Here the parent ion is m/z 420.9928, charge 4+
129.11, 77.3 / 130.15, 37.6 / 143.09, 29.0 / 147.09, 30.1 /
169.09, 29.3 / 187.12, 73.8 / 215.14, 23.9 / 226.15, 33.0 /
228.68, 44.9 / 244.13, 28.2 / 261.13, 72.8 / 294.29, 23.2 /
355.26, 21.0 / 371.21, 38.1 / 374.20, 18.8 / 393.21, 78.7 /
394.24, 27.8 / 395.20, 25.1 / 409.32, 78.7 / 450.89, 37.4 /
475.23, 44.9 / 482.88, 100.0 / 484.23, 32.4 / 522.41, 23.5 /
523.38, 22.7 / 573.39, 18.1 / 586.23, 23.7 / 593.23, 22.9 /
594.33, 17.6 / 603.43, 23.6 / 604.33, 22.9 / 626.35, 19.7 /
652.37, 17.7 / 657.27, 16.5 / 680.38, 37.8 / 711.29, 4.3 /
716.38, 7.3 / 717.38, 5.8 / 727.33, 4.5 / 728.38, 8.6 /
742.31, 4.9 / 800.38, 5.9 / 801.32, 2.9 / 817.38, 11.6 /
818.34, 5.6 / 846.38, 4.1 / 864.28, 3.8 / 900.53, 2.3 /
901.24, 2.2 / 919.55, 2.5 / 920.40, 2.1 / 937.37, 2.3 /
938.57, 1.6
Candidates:
* TIRIPVHM(ox)IETINK [0.99]
Modifications: oxidation on M8
Molecular formula: C74H129N21O21S
Intensity explained: 54%
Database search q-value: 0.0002
Precursor neutral mass: 1679.942 Da
Order not shown by the fragments: T1-I2, P5-V6
Explained peaks: y1-H2O 129.11; y1 147.09; a2 187.12; b2 215.14; y2-NH3 244.13; y2 261.13; b3 371.21; y3 374.20; b7++ 409.32; y4 475.23; b8++ 482.88; b4 484.23; y5-H2O 586.23; y5 604.33; b6 680.38; b7-NH3 800.38; b7-NH3 M+1 801.32; b7 817.38; b7 M+1 818.34; y7-H2O 846.38; y7 864.28

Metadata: The protease here was trypsin. Spectra from Orbitrap Fusion, fragmentation method HCD. Fragment masses are of low resolution, good to about 0.5 m/z.